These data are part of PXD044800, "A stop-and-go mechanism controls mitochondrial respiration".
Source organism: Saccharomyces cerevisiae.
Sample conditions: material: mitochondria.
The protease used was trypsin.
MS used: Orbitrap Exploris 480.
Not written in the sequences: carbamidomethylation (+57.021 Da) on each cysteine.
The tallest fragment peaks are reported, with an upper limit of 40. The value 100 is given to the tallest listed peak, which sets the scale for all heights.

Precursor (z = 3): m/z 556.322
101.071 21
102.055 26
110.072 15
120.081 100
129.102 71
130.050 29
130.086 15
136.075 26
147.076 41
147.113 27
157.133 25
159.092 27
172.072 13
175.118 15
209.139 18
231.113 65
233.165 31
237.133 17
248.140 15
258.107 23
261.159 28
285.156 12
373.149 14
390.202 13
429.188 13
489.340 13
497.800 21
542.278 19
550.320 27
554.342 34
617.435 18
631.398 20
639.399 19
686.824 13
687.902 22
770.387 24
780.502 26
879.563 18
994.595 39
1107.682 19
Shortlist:
1. QFNGLLDVYKKTLK: 50%
2. QFNGLIDVYKKTLK: 50%
Marked peaks, assuming the first: [(147.113, "y1"), (489.340, "y4"), (617.435, "y5"), (780.502, "y6"), (879.563, "y7"), (994.595, "y8"), (497.800, "y8++"), (1107.682, "y9"), (554.342, "y9++"), (639.399, "y11++"), (129.102, "y1-H2O"), (130.086, "y1-NH3"), (687.902, "y12-NH3++"), (373.149, "b3-NH3"), (429.188, "b4-H2O"), (542.278, "b5-H2O"), (770.387, "b7-H2O"), (101.071, "a1"), (248.140, "a2"), (550.320, "p-H2O+++"), (172.072, "int(NG)"), (285.156, "int(NGL)"), (120.081, "Imm-F"), (136.075, "Imm-Y")]